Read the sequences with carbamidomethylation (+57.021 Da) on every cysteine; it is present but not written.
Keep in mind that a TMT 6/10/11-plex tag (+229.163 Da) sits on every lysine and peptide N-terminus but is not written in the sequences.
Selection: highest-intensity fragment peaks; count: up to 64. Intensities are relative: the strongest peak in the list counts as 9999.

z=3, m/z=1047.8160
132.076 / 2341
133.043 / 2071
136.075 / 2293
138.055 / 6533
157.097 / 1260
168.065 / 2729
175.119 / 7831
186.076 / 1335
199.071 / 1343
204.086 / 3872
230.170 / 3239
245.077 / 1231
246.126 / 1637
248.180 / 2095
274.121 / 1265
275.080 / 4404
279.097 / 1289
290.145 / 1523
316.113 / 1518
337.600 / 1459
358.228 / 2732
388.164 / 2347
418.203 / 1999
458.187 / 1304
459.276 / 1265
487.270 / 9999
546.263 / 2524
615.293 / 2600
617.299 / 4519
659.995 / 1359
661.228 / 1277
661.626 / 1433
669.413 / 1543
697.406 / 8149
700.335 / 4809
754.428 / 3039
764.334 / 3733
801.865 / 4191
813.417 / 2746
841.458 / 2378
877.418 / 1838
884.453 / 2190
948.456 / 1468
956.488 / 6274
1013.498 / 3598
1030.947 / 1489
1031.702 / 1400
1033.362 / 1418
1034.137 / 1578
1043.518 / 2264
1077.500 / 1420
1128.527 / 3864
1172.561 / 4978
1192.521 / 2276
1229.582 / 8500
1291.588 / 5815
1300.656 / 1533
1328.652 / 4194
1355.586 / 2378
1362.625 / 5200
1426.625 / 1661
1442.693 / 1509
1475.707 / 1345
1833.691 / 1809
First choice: QEPLGSDSEGVNCLAYDEAIM(+15.99)AQQDR
Estimated confidence: 0.99
Theoretical neutral mass: 3140.4229 Da | Error: +1.0 ppm | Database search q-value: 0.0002 | Taxon: Mus musculus | Neutral mass: 3140.426 Da
Assigned peaks: 175.119 is y1 +R | 290.145 is y2 +D | 418.203 is y3 +Q | 546.263 is y4 +Q | 617.299 is y5 +A | 764.334 is y6 +M(+15.99) | 877.418 is y7 +I | 948.456 is y8 +A | 1077.500 is y9 +E | 1192.521 is y10 +D | 1355.586 is y11 +Y | 1426.625 is y12 +A | 358.228 is b1 +Q | 487.270 is b2 +E | 697.406 is b4 +PL | 754.428 is b5 +G | 841.458 is b6 +S | 956.488 is b7 +D | 1043.518 is b8 +S | 1172.561 is b9 +E | 1229.582 is b10 +G | 1328.652 is b11 +V | 1442.693 is b12 +N | 700.335 is y6-CH4SO | 813.417 is y7-CH4SO | 884.453 is y8-CH4SO | 1013.498 is y9-CH4SO | 1128.527 is y10-CH4SO | 1291.588 is y11-CH4SO | 1362.625 is y12-CH4SO | 1475.707 is y13-CH4SO | 459.276 is a2 | 669.413 is a4 | 1300.656 is a11 | 157.097 is internal GV | 245.077 is internal DE | 246.126 is internal CL-CO | 274.121 is internal CL | 275.080 is internal NC | 279.097 is internal YD | 316.113 is internal DEA | 388.164 is internal NCL | 133.043 is C(cam) immonium | 136.075 is Y immonium | 230.170 is whole tag

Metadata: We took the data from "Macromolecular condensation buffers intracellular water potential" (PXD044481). The sample comes from Mus musculus. Protease used: trypsin. Instrument used: Q Exactive. Fragmentation used: HCD.